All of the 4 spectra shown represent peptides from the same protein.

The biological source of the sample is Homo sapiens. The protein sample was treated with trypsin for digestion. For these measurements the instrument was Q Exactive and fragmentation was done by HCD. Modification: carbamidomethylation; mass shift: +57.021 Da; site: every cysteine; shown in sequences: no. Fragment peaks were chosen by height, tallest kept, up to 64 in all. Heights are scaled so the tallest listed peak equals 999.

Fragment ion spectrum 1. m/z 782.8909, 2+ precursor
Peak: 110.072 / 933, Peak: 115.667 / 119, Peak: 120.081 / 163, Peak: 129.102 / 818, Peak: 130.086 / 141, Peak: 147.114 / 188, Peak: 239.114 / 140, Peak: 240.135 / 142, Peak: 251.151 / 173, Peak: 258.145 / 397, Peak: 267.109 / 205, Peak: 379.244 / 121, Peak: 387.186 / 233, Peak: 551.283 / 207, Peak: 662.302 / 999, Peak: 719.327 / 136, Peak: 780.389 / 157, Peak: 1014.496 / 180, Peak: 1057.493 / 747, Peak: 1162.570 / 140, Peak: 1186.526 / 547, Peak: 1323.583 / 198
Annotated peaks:
110.072 immonium H
120.081 immonium F
129.102 y1-H2O
130.086 y1-NH3
147.114 y1
239.114 int. HE-CO
251.151 int. LH
258.145 y2-H2O
267.109 int. HE
379.244 b3
387.186 y3-NH3
551.283 y4
662.302 y10^2+
780.389 y6
1014.496 b8
1057.493 y8
1186.526 y9
1323.583 y10
Candidate peptides:
  KLHEYNTQFQEK: 99%

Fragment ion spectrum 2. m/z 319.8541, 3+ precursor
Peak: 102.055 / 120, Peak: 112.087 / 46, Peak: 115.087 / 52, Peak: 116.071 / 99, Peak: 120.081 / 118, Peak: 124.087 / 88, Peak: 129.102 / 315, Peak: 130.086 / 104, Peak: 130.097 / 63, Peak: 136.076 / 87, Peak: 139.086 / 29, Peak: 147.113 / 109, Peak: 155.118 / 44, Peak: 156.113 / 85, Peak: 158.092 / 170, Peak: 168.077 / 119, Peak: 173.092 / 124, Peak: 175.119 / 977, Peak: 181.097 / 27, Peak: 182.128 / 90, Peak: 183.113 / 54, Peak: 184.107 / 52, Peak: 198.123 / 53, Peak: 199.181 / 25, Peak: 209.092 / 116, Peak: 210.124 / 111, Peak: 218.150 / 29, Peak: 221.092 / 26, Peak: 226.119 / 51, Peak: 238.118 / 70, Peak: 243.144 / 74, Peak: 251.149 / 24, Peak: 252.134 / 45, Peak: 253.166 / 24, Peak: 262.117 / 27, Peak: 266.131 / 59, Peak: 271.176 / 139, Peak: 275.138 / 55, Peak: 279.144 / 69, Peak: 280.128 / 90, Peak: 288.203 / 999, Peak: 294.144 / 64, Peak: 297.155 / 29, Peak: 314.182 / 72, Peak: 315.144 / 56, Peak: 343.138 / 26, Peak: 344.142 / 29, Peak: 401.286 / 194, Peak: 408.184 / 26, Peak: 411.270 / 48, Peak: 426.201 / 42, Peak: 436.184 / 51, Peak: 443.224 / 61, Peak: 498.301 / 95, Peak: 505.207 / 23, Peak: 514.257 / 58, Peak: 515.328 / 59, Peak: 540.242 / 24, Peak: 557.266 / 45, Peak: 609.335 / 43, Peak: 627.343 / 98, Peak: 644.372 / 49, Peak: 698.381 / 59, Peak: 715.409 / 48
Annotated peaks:
102.055 immonium E
112.087 immonium R-NH3
158.092 y1-NH3
175.119 y1
226.119 b2-NH3
243.144 b2
271.176 y2-NH3
288.203 y2
297.155 b3-NH3
314.182 b3
401.286 y3
426.201 b4-NH3
443.224 b4
498.301 y4-NH3
515.328 y4
540.242 b5-NH3
557.266 b5
627.343 y5-NH3
644.372 y5
698.381 y6-NH3
715.409 y6
Candidate peptides:
  NKAENLLR: 99%

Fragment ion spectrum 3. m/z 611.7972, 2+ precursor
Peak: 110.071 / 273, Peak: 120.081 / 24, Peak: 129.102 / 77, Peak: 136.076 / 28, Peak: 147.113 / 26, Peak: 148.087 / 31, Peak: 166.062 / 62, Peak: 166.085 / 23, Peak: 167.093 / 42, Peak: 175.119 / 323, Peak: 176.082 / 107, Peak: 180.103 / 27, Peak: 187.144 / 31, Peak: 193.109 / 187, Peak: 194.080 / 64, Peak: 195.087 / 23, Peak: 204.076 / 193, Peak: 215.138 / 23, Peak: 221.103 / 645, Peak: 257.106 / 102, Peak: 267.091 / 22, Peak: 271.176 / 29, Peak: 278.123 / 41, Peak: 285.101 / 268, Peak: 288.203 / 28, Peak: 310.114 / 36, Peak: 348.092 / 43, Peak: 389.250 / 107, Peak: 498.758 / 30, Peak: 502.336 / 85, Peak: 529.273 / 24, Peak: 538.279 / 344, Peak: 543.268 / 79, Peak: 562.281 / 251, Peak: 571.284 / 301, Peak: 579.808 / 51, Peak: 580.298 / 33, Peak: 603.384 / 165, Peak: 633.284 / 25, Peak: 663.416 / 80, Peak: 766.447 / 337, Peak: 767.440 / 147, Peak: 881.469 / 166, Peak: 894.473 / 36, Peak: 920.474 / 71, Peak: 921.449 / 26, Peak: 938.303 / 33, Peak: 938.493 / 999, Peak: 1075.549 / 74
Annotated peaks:
110.071 immonium H
136.076 immonium Y
167.093 int. HG-CO
175.119 y1
187.144 int. TL-CO
195.087 int. HG
215.138 int. TL
221.103 b2-CH4SO
257.106 a2
267.091 b2-H2O
271.176 y2-NH3
278.123 b3-CH4SO
285.101 b2
288.203 y2
310.114 int. HGD
389.250 y3
502.336 y4
529.273 y9-H2O^2+
538.279 y9^2+
603.384 y5
766.447 y6
881.469 y7
920.474 y8-H2O
938.493 y8
1075.549 y9
Candidate peptides:
  M[Oxidation]HGDYTLTLR: 99%

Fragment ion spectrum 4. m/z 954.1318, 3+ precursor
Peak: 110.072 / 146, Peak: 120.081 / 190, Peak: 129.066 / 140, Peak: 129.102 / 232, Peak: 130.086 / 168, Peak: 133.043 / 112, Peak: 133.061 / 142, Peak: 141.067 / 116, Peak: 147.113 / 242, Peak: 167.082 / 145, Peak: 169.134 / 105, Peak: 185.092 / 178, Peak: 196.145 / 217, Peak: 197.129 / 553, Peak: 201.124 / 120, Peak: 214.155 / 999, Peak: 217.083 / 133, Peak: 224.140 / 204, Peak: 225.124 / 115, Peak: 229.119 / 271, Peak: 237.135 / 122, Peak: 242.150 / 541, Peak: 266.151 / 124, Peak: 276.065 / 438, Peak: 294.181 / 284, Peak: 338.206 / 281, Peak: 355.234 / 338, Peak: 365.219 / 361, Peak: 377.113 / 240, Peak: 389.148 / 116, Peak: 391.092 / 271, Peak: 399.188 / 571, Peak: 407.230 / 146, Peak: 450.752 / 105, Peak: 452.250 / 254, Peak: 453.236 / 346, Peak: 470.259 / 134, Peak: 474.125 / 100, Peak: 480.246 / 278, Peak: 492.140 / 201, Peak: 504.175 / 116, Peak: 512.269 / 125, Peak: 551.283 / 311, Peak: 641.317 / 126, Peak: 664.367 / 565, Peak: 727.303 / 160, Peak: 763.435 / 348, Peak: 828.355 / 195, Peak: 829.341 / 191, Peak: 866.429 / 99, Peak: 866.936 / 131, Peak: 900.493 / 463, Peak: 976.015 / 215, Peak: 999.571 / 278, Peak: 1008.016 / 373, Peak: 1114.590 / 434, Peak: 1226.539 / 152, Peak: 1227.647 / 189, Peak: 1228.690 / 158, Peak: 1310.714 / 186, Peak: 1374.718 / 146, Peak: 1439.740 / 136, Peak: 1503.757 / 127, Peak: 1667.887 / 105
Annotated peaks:
110.072 immonium H
120.081 immonium F
129.102 y1-H2O
130.086 y1-NH3
133.043 immonium C(cam)
147.113 y1
167.082 int. PS-H2O
185.092 int. PS
201.124 int. LD-CO
214.155 a2
217.083 int. DT
224.140 b2-H2O
225.124 b2-NH3
229.119 int. LD
237.135 int. VH
242.150 b2
276.065 int. DC
294.181 y2
338.206 b3-NH3
355.234 b3
365.219 y3
377.113 int. CDT
389.148 int. LDC
391.092 int. DCD
399.188 int. PSVD
450.752 y8^2+
452.250 b4-H2O
453.236 b4-NH3
470.259 b4
480.246 y4
492.140 int. DCDT
504.175 int. LDCD
512.269 int. PSVDL
551.283 y5
641.317 int. PSVDLE
664.367 y6
727.303 b6-H2O
763.435 y7
828.355 b7-H2O
829.341 b7-NH3
866.429 y15^2+
866.936 y15^2+ iso1
900.493 y8
976.015 y18-CH4SO^2+
999.571 y9
1008.016 y18^2+
1114.590 y10
1226.539 b11-H2O
1310.714 y12-CH4SO
1374.718 y12
1503.757 y13
Candidate peptides:
  QLLDCDTPSVDLEM[Oxidation]IDVHVLADAFK: 99%

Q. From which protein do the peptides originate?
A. Phosphatidylinositol 3-kinase regulatory subunit alpha (PIK3R1, P27986).

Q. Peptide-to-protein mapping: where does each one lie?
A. QLLDCDTPSVDLEMIDVHVLADAFK (163-187), MHGDYTLTLR (364-373), KLHEYNTQFQEK (448-459), NKAENLLR (632-639).

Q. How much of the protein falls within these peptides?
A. 55 of 724 residues, which is 8%.